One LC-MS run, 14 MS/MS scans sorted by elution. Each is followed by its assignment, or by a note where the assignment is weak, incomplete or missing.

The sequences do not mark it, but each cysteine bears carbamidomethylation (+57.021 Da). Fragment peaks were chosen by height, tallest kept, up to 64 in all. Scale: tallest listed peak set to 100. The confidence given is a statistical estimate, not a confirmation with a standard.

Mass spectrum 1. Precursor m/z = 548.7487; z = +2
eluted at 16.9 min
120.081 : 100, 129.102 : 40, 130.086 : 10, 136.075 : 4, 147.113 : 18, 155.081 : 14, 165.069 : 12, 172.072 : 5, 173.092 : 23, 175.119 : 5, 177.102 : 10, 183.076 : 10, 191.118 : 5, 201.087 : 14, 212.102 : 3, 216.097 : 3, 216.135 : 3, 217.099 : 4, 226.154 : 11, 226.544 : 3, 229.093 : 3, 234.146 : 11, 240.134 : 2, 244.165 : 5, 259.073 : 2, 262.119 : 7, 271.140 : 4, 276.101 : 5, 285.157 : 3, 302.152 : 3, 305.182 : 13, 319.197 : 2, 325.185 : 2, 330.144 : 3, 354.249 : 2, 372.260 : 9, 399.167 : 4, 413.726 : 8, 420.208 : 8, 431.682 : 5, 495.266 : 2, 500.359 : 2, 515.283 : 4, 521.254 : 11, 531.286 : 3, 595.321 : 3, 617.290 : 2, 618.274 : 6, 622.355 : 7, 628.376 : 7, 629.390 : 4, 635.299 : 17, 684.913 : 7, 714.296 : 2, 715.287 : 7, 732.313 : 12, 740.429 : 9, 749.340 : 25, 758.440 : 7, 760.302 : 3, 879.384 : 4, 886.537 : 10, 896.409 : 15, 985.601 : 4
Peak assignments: 147.11 (y(1) +K), 234.15 (y(2) +S), 305.18 (y(3) +A), 420.21 (y(4) +D), 521.25 (y(5) +T), 635.30 (y(6) +N), 749.34 (y(7) +N), 896.41 (y(8) +F), 201.09 (b(2) +EA), 129.10 (y(1)-H2O), 130.09 (y(1)-NH3), 216.14 (y(2)-H2O), 617.29 (y(6)-H2O), 618.27 (y(6)-NH3), 732.31 (y(7)-NH3), 879.38 (y(8)-NH3), 183.08 (b(2)-H2O), 330.14 (b(3)-H2O), 173.09 (a(2)), 216.10 (internal NT), 229.09 (internal NN), 262.12 (internal FN), 120.08 (imm(F))
Proposed peptide: EAFNNTDASK (99%)
Looks chimeric with: M[Oxidation]QLGNVVKEEKPKK (3+, m/z 548.64): 276.10 (b(2)), 372.26 (y(3)), 758.44 (y(6)), 886.54 (y(7)), 985.60 (y(8))

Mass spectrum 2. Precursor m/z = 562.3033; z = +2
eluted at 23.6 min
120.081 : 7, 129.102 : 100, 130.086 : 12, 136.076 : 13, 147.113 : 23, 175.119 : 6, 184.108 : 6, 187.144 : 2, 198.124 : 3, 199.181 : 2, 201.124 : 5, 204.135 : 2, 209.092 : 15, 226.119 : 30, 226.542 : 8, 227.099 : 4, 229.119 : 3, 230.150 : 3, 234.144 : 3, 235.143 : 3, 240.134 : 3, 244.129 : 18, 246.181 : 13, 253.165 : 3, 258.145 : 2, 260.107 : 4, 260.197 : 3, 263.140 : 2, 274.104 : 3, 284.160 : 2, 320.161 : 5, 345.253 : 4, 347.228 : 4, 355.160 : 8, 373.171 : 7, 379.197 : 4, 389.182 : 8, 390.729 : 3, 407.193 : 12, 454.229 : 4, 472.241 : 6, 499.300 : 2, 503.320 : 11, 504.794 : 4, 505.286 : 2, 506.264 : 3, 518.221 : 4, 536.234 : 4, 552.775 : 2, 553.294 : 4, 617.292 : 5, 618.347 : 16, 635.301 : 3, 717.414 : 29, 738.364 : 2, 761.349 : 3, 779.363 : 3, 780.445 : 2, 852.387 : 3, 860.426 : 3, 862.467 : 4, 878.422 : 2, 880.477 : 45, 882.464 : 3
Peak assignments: 147.11 (y(1) +K), 246.18 (y(2) +V), 345.25 (y(3) +V), 503.32 (y(5) +GT), 618.35 (y(6) +D), 717.41 (y(7) +V), 880.48 (y(8) +Y), 504.79 (y(9)(2+) +K), 244.13 (b(2) +DK), 407.19 (b(3) +Y), 506.26 (b(4) +V), 779.36 (b(7) +DGT), 878.42 (b(8) +V), 129.10 (y(1)-H2O), 130.09 (y(1)-NH3), 862.47 (y(8)-H2O), 226.12 (b(2)-H2O), 389.18 (b(3)-H2O), 761.35 (b(7)-H2O), 379.20 (a(3)), 553.29 (p-H2O(2+)), 201.12 (internal TV), 235.14 (internal YV-CO), 240.13 (internal GTV-H2O), 258.15 (internal GTV), 263.14 (internal YV), 274.10 (internal DGT), 373.17 (internal VDGT), 136.08 (imm(Y))
Proposed peptide: DKYVDGTVVK (99%)

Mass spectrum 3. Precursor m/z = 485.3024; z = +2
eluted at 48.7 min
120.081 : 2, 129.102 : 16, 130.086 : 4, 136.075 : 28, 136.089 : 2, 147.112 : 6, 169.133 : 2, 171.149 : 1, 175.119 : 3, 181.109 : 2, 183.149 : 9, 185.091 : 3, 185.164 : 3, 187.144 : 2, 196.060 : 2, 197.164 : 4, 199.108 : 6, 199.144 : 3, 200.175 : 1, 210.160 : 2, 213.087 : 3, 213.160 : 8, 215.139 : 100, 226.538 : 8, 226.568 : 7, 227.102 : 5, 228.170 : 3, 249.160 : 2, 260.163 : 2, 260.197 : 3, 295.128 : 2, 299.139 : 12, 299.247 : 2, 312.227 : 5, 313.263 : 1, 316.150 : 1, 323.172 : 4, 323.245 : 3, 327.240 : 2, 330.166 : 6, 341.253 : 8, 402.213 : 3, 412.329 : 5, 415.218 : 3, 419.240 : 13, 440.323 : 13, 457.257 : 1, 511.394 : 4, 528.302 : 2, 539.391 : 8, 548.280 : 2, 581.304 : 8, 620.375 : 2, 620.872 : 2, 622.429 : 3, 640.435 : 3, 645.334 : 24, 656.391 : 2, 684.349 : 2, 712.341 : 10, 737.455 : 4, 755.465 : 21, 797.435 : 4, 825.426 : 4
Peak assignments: 147.11 (y(1) +K), 640.44 (y(6)), 755.47 (y(7) +D), 215.14 (b(2) +LT), 330.17 (b(3) +D), 129.10 (y(1)-H2O), 130.09 (y(1)-NH3), 737.46 (y(7)-H2O), 187.14 (a(2))
Proposed peptide: LTDIPIVAK (75%)

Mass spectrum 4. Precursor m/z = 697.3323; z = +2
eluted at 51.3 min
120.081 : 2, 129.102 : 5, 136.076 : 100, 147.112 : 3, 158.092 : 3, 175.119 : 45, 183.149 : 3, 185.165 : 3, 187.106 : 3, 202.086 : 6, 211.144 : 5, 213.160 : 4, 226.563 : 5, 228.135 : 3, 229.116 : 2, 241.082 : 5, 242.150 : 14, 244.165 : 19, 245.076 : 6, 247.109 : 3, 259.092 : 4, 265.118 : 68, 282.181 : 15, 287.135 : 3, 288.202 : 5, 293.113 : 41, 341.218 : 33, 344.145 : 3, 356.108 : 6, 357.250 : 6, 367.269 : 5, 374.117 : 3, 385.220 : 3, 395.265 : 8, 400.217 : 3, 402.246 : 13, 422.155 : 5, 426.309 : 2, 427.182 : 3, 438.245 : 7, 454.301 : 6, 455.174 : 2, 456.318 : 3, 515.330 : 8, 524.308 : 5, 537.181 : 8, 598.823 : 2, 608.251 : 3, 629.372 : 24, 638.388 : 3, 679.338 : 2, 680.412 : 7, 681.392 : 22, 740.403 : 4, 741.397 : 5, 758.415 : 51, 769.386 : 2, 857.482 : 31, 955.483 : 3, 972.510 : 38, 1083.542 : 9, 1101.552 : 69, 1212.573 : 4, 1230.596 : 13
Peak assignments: 175.12 (y(1) +R), 288.20 (y(2) +L), 402.25 (y(3) +N), 515.33 (y(4) +I), 629.37 (y(5) +N), 758.42 (y(6) +E), 857.48 (y(7) +V), 972.51 (y(8) +D), 1101.55 (y(9) +E), 1230.60 (y(10) +E), 293.11 (b(2) +YE), 422.16 (b(3) +E), 537.18 (b(4) +D), 158.09 (y(1)-NH3), 385.22 (y(3)-NH3), 740.40 (y(6)-H2O), 955.48 (y(8)-NH3), 1083.54 (y(9)-H2O), 1212.57 (y(10)-H2O), 265.12 (a(2)), 228.14 (internal NI), 229.12 (internal VE), 241.08 (internal EE-H2O), 245.08 (internal ED), 259.09 (internal EE), 341.22 (internal INL), 344.15 (internal EDV), 356.11 (internal EED-H2O), 374.12 (internal EED), 136.08 (imm(Y))
Proposed peptide: YEEDVENINLR (99%)

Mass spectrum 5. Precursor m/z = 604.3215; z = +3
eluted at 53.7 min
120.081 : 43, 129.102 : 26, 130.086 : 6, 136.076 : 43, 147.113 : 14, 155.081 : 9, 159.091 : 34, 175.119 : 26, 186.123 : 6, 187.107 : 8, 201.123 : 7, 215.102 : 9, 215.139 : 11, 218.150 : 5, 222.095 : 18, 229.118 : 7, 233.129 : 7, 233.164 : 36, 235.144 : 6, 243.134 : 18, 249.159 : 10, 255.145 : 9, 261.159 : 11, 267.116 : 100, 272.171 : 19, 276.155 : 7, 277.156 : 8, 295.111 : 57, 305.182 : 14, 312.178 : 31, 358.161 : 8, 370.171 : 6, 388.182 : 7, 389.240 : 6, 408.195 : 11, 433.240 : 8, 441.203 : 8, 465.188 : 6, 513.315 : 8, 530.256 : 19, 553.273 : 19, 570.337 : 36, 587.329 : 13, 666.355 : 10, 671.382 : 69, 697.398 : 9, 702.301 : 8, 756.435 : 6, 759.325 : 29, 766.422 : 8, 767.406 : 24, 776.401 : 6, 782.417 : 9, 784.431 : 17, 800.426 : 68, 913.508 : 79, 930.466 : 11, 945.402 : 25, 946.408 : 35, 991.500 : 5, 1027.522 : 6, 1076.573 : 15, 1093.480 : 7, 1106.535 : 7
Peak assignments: 175.12 (y(1) +R), 553.27 (y(4) +YQS), 666.36 (y(5) +I), 767.41 (y(6) +T), 930.47 (y(7) +Y), 1027.52 (y(8) +P), 229.12 (b(2) +ID), 697.40 (b(7)), 784.43 (b(8) +S), 766.42 (b(8)-H2O), 201.12 (a(2)), 756.44 (a(8)), 136.08 (imm(Y))
Proposed peptide: IDRVGGVSPYTIYQSR (99%)
Looks chimeric with: MYLETGGAIPR (2+, m/z 604.31): 272.17 (y(2)), 295.11 (b(2)), 408.20 (b(3)), 513.32 (y(5)), 570.34 (y(6)), 671.38 (y(7)), 800.43 (y(8)), 913.51 (y(9)), 1076.57 (y(10))

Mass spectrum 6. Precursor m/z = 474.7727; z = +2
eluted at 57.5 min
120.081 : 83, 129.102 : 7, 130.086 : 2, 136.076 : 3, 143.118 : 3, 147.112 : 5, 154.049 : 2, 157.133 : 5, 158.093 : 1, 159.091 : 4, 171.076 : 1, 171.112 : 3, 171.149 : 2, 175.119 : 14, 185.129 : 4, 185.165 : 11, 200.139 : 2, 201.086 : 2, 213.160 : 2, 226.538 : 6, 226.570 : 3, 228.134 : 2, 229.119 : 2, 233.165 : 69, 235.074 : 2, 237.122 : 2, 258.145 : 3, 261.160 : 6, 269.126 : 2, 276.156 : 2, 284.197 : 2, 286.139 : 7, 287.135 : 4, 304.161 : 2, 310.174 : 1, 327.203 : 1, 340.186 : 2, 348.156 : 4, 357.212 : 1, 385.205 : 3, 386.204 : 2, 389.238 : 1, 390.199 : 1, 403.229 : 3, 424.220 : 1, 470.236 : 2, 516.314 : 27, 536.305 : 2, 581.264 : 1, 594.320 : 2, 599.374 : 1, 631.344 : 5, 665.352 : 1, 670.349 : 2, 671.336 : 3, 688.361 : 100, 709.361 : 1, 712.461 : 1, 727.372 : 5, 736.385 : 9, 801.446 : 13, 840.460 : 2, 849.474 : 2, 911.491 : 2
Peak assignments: 147.11 (y(1) +K), 276.16 (y(2) +E), 389.24 (y(3) +L), 536.31 (y(4) +F), 665.35 (y(5) +E), 736.39 (y(6) +A), 849.47 (y(7) +I), 213.16 (b(2) +VI), 284.20 (b(3) +A), 129.10 (y(1)-H2O), 130.09 (y(1)-NH3), 258.15 (y(2)-H2O), 185.17 (a(2)), 348.16 (internal AEF), 390.20 (internal EFL), 120.08 (imm(F))
Proposed peptide: VIAEFLEK (99%)
Looks chimeric with: FIGDLVER (2+, m/z 474.76): 175.12 (y(1)), 261.16 (b(2)), 304.16 (y(2)), 403.23 (y(3)), 516.31 (y(4)), 631.34 (y(5)), 688.36 (y(6)), 801.45 (y(7))

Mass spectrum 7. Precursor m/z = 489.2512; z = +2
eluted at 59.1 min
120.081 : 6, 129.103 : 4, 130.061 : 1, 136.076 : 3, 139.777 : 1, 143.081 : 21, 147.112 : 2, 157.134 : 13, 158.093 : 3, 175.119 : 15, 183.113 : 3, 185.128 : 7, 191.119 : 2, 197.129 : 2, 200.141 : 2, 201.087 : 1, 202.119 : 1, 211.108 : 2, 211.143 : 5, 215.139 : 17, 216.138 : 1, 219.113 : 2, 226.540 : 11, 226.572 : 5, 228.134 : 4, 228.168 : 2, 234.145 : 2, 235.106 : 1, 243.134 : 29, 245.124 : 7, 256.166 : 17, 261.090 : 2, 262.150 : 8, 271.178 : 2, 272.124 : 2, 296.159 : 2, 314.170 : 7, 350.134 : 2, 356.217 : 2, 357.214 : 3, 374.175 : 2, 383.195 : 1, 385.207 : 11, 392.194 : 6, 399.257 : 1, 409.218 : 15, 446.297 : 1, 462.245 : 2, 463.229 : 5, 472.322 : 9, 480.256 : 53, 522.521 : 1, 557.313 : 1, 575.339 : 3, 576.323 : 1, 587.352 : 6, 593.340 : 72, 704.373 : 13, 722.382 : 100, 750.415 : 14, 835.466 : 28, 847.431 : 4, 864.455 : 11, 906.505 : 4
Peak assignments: 147.11 (y(1) +K), 234.15 (y(2) +S), 446.30 (y(4) +LV), 575.34 (y(5) +E), 272.12 (b(3) +DGV), 129.10 (y(1)-H2O), 215.14 (y(4)-NH3(2+))
Proposed peptide: DGVMELVSK (90%)
Looks chimeric with: AAIEIAFSR (2+, m/z 489.27): 143.08 (b(2)), 175.12 (y(1)), 256.17 (b(3)), 262.15 (y(2)), 385.21 (b(4)), 409.22 (y(3)), 480.26 (y(4)), 593.34 (y(5)), 722.38 (y(6)), 835.47 (y(7)), 906.51 (y(8))

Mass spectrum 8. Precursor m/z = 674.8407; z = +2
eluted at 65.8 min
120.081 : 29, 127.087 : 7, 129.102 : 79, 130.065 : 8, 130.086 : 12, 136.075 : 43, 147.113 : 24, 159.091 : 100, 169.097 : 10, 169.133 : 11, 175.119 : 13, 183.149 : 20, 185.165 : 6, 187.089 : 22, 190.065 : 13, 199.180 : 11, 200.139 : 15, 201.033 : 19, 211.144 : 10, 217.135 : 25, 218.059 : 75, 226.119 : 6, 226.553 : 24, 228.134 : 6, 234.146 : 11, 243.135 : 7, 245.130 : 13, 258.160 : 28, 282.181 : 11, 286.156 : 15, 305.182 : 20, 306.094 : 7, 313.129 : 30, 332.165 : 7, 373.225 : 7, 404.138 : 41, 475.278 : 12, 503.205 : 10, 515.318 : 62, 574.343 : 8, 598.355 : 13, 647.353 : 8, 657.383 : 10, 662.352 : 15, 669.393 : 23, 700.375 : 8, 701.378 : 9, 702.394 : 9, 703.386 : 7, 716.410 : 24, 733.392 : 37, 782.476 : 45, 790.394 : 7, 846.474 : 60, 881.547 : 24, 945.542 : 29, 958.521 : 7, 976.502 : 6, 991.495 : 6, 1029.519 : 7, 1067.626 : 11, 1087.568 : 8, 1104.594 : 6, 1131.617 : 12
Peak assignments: 147.11 (y(1) +K), 234.15 (y(2) +S), 305.18 (y(3) +A), 515.32 (y(5) +PI), 662.35 (y(6) +M[Oxidation]), 733.39 (y(7) +A), 846.47 (y(8) +L), 945.54 (y(9) +V), 1131.62 (y(10) +W), 218.06 (b(2) +GC), 404.14 (b(3) +W), 503.21 (b(4) +V), 129.10 (y(1)-H2O), 130.09 (y(1)-NH3), 598.36 (y(6)-CH4SO), 669.39 (y(7)-CH4SO), 782.48 (y(8)-CH4SO), 881.55 (y(9)-CH4SO), 1067.63 (y(10)-CH4SO), 190.07 (a(2)), 183.15 (internal PI-CO), 211.14 (internal PI), 258.16 (internal WV-CO), 282.18 (internal PIA), 286.16 (internal WV), 332.17 (internal LAM[Oxidation]), 159.09 (imm(W))
Proposed peptide: GCWVLAM[Oxidation]PIASK (99%)

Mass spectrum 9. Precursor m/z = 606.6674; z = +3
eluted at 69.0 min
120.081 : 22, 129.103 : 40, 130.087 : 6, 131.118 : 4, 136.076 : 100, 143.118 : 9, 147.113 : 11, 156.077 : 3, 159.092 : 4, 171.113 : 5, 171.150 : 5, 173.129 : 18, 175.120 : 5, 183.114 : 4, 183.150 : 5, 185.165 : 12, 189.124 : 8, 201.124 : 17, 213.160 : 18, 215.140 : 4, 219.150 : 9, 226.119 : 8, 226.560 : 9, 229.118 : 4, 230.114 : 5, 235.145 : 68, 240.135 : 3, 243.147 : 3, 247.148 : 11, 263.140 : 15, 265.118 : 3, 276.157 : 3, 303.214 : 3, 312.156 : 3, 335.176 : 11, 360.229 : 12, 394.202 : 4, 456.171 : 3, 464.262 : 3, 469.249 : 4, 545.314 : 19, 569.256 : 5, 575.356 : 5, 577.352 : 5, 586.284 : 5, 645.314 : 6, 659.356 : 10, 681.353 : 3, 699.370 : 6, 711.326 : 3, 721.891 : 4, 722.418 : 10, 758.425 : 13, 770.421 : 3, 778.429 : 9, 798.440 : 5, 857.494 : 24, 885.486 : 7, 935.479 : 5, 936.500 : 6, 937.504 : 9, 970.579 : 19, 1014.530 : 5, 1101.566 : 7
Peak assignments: 147.11 (y(1) +K), 335.18 (y(3) +GM), 545.31 (y(5) +PI), 659.36 (y(6) +N), 758.43 (y(7) +V), 857.49 (y(8) +V), 970.58 (y(9) +I), 721.89 (y(13)(2+)), 778.43 (y(14)(2+) +L), 263.14 (b(2) +YV), 129.10 (y(1)-H2O), 130.09 (y(1)-NH3), 235.15 (a(2)), 143.12 (internal IG-CO), 171.11 (internal IG), 185.17 (internal VL-CO), 201.12 (internal LD-CO), 213.16 (internal VL), 229.12 (internal LD), 243.15 (internal NK), 136.08 (imm(Y))
Proposed peptide: YVLDDNKIVVNPIGMK (99%)

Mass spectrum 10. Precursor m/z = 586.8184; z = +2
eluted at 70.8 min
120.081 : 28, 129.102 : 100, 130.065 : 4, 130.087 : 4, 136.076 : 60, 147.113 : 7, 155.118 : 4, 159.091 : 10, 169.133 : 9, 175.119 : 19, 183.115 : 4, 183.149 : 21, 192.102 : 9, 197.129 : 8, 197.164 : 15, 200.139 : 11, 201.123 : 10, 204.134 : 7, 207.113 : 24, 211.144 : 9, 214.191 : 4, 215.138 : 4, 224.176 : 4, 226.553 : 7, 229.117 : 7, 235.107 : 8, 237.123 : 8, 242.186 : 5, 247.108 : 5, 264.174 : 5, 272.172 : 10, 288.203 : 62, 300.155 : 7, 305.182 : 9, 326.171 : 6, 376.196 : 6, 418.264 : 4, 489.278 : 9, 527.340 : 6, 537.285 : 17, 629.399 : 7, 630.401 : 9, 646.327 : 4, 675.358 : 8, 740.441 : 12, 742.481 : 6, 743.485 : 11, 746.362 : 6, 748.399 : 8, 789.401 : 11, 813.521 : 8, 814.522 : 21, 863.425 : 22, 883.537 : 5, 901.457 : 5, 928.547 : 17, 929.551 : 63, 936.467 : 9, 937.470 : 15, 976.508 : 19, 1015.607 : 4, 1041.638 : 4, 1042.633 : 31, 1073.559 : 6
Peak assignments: 147.11 (y(1) +K), 204.13 (y(2) +G), 305.18 (y(3) +T), 418.26 (y(4) +L), 748.40 (y(7) +SGW), 863.43 (y(8) +D), 976.51 (y(9) +L), 1073.56 (y(10) +P), 537.29 (y(10)(2+)), 197.13 (b(2) +VP), 129.10 (y(1)-H2O), 130.09 (y(1)-NH3), 169.13 (a(2)), 159.09 (imm(W))
Proposed peptide: VPLDSGWLTGK (90%)
Looks chimeric with: KIDALILDLR (2+, m/z 585.37): 175.12 (y(1)), 242.19 (b(2)), 288.20 (y(2)), 629.40 (y(5)), 742.48 (y(6)), 813.52 (y(7)), 928.55 (y(8))

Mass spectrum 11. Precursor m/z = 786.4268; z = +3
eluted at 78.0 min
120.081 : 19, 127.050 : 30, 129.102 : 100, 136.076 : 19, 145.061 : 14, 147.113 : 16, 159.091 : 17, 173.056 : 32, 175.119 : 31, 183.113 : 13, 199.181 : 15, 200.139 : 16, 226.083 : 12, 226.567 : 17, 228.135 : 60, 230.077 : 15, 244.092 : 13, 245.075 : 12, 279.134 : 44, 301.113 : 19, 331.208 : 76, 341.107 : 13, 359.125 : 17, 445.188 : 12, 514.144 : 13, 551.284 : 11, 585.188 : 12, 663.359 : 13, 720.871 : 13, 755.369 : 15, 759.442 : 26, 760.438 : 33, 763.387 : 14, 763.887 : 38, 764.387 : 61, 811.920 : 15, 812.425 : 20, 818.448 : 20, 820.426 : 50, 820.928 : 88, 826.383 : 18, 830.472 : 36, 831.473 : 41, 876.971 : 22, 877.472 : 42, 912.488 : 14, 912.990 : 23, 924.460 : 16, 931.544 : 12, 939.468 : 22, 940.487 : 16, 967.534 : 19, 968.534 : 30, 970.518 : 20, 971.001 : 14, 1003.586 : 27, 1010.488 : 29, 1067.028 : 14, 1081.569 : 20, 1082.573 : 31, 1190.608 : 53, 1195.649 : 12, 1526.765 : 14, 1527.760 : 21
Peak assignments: 147.11 (y(1) +K), 818.45 (y(7)), 931.54 (y(8) +L), 826.38 (b(8)), 939.47 (b(9) +L), 129.10 (y(1)-H2O), 120.08 (imm(F))
Proposed peptide: LAHGFADNLLTTTALAFNKPNK (60%)
Looks chimeric with: INIGDWINDKPSEQVVSGPYK (3+, m/z 787.07): 228.14 (b(2)), 551.28 (y(5)), 812.43 (b(7)), 877.47 (y(8)), 1190.61 (y(11))

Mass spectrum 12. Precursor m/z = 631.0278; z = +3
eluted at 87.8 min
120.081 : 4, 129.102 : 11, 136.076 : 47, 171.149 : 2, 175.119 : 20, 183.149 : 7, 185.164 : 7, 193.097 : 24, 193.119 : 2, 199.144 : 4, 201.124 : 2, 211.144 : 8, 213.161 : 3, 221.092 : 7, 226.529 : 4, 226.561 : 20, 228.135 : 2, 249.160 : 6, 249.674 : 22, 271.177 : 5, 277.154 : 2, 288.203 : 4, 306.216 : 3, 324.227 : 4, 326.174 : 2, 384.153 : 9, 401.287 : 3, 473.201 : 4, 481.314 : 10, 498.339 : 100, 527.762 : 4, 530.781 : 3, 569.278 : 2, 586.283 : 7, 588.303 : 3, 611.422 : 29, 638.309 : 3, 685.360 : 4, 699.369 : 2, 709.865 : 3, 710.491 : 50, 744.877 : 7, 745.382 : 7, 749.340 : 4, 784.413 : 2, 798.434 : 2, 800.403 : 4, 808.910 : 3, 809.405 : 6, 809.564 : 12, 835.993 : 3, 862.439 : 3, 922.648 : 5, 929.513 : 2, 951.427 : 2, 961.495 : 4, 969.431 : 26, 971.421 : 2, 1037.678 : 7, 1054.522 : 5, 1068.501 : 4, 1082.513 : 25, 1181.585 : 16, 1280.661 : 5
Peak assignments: 175.12 (y(1) +R), 288.20 (y(2) +L), 401.29 (y(3) +I), 498.34 (y(4) +P), 249.67 (y(4)(2+)), 611.42 (y(5) +I), 306.22 (y(5)(2+)), 710.49 (y(6) +V), 809.56 (y(7) +V), 922.65 (y(8) +I), 1037.68 (y(9) +D), 835.99 (y(14)(2+)), 221.09 (b(2) +GY), 384.15 (b(3) +Y), 969.43 (b(8)), 1082.51 (b(9) +I), 1181.59 (b(10) +V), 1280.66 (b(11) +V), 271.18 (y(2)-NH3), 481.31 (y(4)-NH3), 951.43 (b(8)-H2O), 193.10 (a(2)), 1054.52 (a(9)), 171.15 (internal VV-CO), 183.15 (internal IP-CO), 185.16 (internal IV-CO), 199.14 (internal VV), 211.14 (internal IP), 213.16 (internal IV), 228.14 (internal IN), 249.16 (internal YI-CO), 277.15 (internal YI), 324.23 (internal IPI), 473.20 (internal NDKD), 136.08 (imm(Y))
Proposed peptide: GYYINDKDIVVIPILR (99%)

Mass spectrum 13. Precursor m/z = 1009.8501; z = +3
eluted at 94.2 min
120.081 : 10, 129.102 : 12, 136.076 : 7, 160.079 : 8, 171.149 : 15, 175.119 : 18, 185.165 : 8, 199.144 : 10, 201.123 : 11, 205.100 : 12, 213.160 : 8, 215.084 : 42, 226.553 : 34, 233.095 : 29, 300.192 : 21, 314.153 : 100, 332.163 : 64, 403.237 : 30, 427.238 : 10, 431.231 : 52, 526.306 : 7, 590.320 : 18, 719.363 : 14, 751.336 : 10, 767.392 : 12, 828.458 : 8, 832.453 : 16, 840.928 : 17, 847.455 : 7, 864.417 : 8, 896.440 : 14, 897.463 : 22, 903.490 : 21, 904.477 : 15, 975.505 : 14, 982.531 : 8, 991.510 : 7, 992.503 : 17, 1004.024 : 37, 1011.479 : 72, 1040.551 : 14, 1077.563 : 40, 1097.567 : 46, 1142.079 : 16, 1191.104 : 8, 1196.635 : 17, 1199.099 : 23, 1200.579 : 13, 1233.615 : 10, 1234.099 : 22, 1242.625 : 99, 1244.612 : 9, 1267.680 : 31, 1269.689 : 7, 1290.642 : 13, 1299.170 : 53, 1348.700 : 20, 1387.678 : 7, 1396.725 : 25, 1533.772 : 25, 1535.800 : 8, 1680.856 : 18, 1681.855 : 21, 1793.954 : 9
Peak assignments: 175.12 (y(1) +R), 590.32 (y(6)), 719.36 (y(7) +E), 832.45 (y(8) +L), 903.49 (y(9) +A), 1040.55 (y(10) +H), 1097.57 (y(11) +G), 1196.64 (y(12) +V), 1267.68 (y(13) +A), 1396.73 (y(14) +E), 1533.77 (y(15) +H), 767.39 (y(15)(2+)), 1680.86 (y(16) +F), 840.93 (y(16)(2+)), 1793.95 (y(17) +I), 897.46 (y(17)(2+)), 975.51 (y(19)(2+) +GV), 1004.02 (y(20)(2+) +G), 1077.56 (y(21)(2+) +F), 1142.08 (y(22)(2+) +E), 1199.10 (y(23)(2+) +N), 1242.63 (y(24)(2+) +S), 1299.17 (y(25)(2+) +I), 1348.70 (y(26)(2+) +V), 233.10 (b(2) +MT), 332.16 (b(3) +V), 431.23 (b(4) +V), 1233.62 (y(24)-H2O(2+)), 1234.10 (y(24)-NH3(2+)), 1290.64 (y(25)-NH3(2+)), 215.08 (b(2)-H2O), 314.15 (b(3)-H2O), 526.31 (b(5)-H2O), 205.10 (a(2)), 403.24 (a(4)), 171.15 (internal VV-CO), 185.17 (internal VI-CO), 199.14 (internal VV), 201.12 (internal TV), 213.16 (internal VI), 300.19 (internal TVV), 120.08 (imm(F)), 1681.86 (y(16) iso1)
Proposed peptide: MTVVISNEFGGVIFHEAVGHALEASSVAR (99%)

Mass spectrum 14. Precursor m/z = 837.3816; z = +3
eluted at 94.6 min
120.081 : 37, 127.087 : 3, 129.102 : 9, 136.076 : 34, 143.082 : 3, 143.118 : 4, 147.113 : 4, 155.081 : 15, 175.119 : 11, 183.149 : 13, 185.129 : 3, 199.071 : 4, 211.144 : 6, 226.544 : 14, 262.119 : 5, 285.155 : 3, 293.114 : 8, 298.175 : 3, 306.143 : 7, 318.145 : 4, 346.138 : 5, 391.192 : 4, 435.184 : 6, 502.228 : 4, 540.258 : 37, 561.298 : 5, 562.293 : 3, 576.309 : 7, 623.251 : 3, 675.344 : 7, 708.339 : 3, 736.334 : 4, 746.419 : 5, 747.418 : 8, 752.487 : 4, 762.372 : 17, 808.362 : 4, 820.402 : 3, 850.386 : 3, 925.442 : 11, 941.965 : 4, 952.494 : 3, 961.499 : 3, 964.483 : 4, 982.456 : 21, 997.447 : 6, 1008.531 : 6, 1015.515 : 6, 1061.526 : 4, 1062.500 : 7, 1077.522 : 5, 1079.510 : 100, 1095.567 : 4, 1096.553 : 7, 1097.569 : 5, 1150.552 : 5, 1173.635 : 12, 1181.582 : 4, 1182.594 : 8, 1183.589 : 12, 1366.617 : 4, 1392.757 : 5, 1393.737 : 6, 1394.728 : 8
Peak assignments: 175.12 (y(1) +R), 391.19 (y(3) +SE), 561.30 (y(5) +GL), 675.34 (y(6) +N), 762.37 (y(7) +S), 925.44 (y(8) +Y), 982.46 (y(9) +G), 1079.51 (y(10) +P), 540.26 (y(10)(2+)), 1150.55 (y(11) +A), 1366.62 (y(13) +DT), 143.08 (b(2) +AA), 306.14 (b(3) +Y), 435.18 (b(4) +E), 623.25 (b(6) +MG), 736.33 (b(7) +I), 850.39 (b(8) +N), 997.45 (b(9) +F), 1062.50 (y(10)-NH3), 708.34 (a(7)), 127.09 (internal PG-CO), 155.08 (internal PG), 262.12 (internal NF), 285.16 (internal GIN), 293.11 (internal YE), 318.15 (internal PGY), 120.08 (imm(F)), 136.08 (imm(Y))
Proposed peptide: AAYEMGINFFDTAPGYSNGLSER (99%)

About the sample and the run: Species: Fervidobacterium pennivorans DSM 9078. Sample conditions: strain: DSM 9078; genome: CP003260. Digest: trypsin. Acquired on Orbitrap Exploris 480.